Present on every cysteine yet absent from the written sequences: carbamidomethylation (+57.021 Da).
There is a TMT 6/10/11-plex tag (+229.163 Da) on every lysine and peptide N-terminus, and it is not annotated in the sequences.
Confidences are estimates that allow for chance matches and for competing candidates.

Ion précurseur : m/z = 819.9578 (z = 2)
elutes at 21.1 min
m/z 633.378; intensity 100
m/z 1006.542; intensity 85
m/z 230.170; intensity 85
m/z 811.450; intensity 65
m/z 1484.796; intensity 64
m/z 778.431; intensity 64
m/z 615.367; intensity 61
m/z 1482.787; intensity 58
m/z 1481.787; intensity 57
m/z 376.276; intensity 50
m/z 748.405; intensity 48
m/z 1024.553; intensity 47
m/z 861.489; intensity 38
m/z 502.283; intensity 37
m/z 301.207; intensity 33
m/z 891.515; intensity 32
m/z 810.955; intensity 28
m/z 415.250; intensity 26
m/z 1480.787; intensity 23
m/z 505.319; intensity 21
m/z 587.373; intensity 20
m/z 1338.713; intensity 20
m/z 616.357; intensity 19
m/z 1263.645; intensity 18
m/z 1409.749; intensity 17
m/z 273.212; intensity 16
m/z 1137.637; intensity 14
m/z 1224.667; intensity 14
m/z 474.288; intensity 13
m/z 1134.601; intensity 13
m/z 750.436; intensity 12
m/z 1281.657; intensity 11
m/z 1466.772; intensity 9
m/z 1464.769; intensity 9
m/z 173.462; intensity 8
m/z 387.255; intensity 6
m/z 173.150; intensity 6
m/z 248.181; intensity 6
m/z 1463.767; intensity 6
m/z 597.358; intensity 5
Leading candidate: ANSLYIDQEK
Chance of being right: 99%
Not ruled out: none in contention
PTMs: only the fixed ones
Precursor error: -1.2 ppm
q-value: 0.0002
Source protein: Tektin-3 (TEKT3, Q9BXF9)
Protein positions: 463-472
Organism: Homo sapiens
Order not shown by the fragments: none
Fragment matches:
230.170,cleaved tag
273.212,a(1)
301.207,b(1)
376.276,y(1)
387.255,a(2)
415.250,b(2)
474.288,a(3)
502.283,b(3)
505.319,y(2)
587.373,a(4)
597.358,b(4)-H2O
615.367,b(4)
616.357,y(3)-NH3
633.378,y(3)
748.405,y(4)
750.436,a(5)
778.431,b(5)
810.955,prec-H2O++
811.450,prec-NH3++
861.489,y(5)
891.515,b(6)
1006.542,b(7)
1024.553,y(6)
1134.601,b(8)
1137.637,y(7)
1224.667,y(8)
1263.645,b(9)
1338.713,y(9)

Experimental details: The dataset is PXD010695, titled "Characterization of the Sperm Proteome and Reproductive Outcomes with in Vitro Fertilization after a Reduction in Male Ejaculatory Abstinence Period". Sample: Homo sapiens. The sample: material: sperm from semen; clinical group: normal. The enzyme used for digestion was trypsin. These are HCD spectra acquired on Orbitrap Fusion.